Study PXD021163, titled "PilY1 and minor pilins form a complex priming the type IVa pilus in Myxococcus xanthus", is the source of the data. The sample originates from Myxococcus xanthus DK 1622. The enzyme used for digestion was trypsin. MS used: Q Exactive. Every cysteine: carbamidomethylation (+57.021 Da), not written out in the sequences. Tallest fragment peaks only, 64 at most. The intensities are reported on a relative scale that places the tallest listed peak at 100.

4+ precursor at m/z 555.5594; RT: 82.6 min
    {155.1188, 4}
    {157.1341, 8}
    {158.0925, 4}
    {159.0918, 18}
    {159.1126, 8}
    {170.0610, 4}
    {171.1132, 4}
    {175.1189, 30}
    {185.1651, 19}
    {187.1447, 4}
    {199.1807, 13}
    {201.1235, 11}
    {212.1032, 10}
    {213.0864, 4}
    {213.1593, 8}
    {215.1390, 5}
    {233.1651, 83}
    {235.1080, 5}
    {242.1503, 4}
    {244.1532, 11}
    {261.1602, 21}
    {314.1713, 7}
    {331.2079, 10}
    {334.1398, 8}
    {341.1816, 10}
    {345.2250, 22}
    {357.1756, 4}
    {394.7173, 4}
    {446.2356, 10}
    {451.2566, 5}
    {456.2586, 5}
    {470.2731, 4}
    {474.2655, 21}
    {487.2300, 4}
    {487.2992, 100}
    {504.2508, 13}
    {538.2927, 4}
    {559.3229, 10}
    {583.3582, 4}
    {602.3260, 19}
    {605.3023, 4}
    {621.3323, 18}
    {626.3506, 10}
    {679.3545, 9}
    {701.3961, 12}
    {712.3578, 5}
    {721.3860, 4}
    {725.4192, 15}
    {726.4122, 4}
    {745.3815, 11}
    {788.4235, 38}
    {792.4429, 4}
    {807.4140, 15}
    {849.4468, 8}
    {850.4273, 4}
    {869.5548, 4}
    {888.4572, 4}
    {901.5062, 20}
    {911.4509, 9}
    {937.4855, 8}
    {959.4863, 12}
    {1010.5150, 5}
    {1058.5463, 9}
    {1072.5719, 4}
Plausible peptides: {"FLADFPDKTLAVLSVDPSKR": "high"}
Mods: none
Chemical formula: C102H163N25O30
Intensity explained: 56%
Bond coverage: 7 of 19
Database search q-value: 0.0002
Protein: Fused isobutyryl-CoA mutase (icmF, Q1DA41)
Location: 227-246
Order not shown by the fragments: F1-L2, A3-V12, P17-K19
Ion assignments: y1 +R (175.1189), y4 +PSK (487.2992), y4^2 (244.1532), y5 +D (602.3260), y6 +V (701.3961), y7 +S (788.4235), y7^2 (394.7173), y8 +L (901.5062), y8^2 (451.2566), b2 +FL (261.1602), y1-NH3 (158.0925), y4-NH3 (470.2731), a2 (233.1651), int(AV) (171.1132), int(VL-CO) (185.1651), int(TL-CO) (187.1447), int(LS) (201.1235), int(PD) (213.0864), int(VL) (213.1593), int(TL) (215.1390), int(ADF) (334.1398), int(PDK) (341.1816), int(PDKTLA) (626.3506)